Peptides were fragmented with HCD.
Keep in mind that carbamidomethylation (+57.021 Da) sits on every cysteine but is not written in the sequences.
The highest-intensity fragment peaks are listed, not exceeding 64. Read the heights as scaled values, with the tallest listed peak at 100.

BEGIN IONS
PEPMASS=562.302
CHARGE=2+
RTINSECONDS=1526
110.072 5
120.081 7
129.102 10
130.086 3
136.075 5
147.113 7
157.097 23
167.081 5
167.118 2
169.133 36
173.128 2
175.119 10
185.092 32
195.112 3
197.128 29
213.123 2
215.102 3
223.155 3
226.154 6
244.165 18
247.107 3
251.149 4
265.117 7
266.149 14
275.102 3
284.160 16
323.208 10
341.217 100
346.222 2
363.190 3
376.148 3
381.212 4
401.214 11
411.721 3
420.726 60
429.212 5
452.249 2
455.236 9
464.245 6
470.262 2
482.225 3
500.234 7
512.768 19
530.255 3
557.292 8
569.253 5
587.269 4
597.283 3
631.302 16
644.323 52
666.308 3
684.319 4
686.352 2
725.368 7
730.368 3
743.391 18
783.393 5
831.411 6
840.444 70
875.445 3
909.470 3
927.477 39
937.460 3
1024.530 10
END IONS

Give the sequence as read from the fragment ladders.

Charge 2+ and m/z 562.302 put the neutral mass of the precursor at 1122.589 Da.

Stepping through the y ions from the C-terminus, beginning from water plus a proton (19.018):
y1 147.113: +128.095 = K
y2 244.165: +97.052 = P
y3 341.217: +97.052 = P
y4 470.262: +129.045 = E
y5 557.292: +87.030 = S
y6 644.323: +87.031 = S
y7 743.391: +99.068 = V
y8 840.444: +97.053 = P
y9 927.477: +87.033 = S
y10 1024.530: +97.053 = P
Last y ion to MH+: 99.07 = V

b fragments, read from the N-terminus, starting with one proton (1.007):
b2 197.128: +196.121 = a gap that fits P + V (order open)
b3 284.160: +87.032 = S
b4 381.212: +97.052 = P
b(n) 783.393: +402.181 = an unread stretch
Last b -> MH+ - H2O (whole peptide): 322.19 = an unread stretch

Peptide: VPSPVSSEPPK | calculated mass: 1122.592 Da.

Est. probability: 99%
Labelled peaks: 147.113 [y1]; 244.165 [y2]; 341.217 [y3]; 470.262 [y4]; 557.292 [y5]; 644.323 [y6]; 743.391 [y7]; 840.444 [y8]; 420.726 [y8^2]; 927.477 [y9]; 464.245 [y9^2]; 1024.530 [y10]; 512.768 [y10^2]; 197.128 [b2]; 284.160 [b3]; 381.212 [b4]; 783.393 [b8]; 129.102 [y1-H2O]; 130.086 [y1-NH3]; 226.154 [y2-H2O]; 323.208 [y3-H2O]; 452.249 [y4-H2O]; 363.190 [y7-H2O^2]; 411.721 [y8-H2O^2]; 909.470 [y9-H2O]; 455.236 [y9-H2O^2]; 266.149 [b3-H2O]; 169.133 [a2]; 157.097 [internal PS-CO]; 167.081 [internal PS-H2O]; 167.118 [internal PP-CO]; 185.092 [internal PS]; 195.112 [internal PP]; 500.234 [internal PVSSE]; 597.283 [internal PVSSEP]